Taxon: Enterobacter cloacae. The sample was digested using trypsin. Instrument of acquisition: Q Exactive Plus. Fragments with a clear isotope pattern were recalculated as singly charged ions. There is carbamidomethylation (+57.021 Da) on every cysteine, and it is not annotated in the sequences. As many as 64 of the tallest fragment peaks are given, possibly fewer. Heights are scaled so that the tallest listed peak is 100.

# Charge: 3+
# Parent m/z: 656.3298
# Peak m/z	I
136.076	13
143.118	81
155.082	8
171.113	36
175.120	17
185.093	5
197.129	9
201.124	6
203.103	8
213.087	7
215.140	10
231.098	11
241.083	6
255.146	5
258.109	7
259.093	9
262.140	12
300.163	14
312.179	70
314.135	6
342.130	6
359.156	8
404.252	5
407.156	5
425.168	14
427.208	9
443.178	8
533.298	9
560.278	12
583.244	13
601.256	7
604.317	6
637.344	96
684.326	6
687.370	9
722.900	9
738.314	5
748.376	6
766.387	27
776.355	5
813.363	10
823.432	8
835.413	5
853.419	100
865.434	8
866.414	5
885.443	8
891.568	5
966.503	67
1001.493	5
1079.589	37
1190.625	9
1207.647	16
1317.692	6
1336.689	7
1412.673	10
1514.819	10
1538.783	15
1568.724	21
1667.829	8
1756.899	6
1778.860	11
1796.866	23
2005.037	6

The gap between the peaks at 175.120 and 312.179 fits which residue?
Gap of 137.059 observed, consistent with residue mass 137.059 for histidine (H).

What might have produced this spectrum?
  AVEETTEQLLSEPLDHR | 99%

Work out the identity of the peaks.
y7 = 853.419 | y5 = 637.344 | a2 = 143.118 | y2 = 312.179 | y8 = 966.503 | y9 = 1079.589 | b2 = 171.113 | y6 = 766.387 | y15 = 1796.866 | y1 = 175.120 | y10 = 1207.647 | y13 = 1538.783 | internal ET = 231.098 | y15-H2O = 1778.860 | internal EE = 259.093 | y3 = 427.208 | y10-NH3 = 1190.625 | y14 = 1667.829 | internal TT = 203.103 | internal TEQ = 359.156 | y11 = 1336.689 | internal ET-H2O = 213.087 | internal EQ = 258.109 | internal SEP = 314.135 | y6-H2O = 748.376 | internal LS = 201.124 | internal EE-H2O = 241.083 | y7-H2O = 835.413 | internal TT-H2O = 185.093

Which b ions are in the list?
b2.